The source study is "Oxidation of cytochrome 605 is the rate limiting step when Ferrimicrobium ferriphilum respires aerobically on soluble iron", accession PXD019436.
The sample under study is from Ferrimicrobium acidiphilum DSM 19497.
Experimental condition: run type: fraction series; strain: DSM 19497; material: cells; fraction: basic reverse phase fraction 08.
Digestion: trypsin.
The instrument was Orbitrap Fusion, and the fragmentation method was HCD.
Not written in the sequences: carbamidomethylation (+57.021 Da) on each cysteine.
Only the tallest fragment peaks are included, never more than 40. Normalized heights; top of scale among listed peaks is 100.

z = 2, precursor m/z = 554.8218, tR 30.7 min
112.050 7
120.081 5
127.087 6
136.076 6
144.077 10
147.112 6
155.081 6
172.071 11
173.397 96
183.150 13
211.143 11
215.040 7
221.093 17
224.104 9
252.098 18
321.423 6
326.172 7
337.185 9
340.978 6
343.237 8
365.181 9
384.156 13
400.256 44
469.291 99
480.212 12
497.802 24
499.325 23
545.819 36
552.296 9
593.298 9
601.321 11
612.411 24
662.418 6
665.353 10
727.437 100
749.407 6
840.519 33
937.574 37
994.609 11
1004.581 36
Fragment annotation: 147.112 y1; 343.237 y3; 400.256 y4; 499.325 y5; 612.411 y6; 727.437 y7; 840.519 y8; 937.574 y9; 469.291 y9++; 497.802 y10++; 172.071 b2; 252.098 b3-NH3; 365.181 b4-NH3; 480.212 b5-NH3; 593.298 b6-NH3; 144.077 a2; 545.819 prec-H2O++; 127.087 int GP-CO; 155.081 int GP; 183.150 int PI-CO; 211.143 int PI; 326.172 int PID
Likeliest peptide: NGPIDLVGPVK [very high, 99%]
Error: +0.2 ppm | Matched intensity: 67% | Bond coverage: 9 of 10 | Source protein: Lipoprotein signal peptidase (lspA1, A0A0D8FTM1) | Species: Ferrimicrobium acidiphilum | Neutral mass: 1107.629 Da | Order not shown by the fragments: P9-V10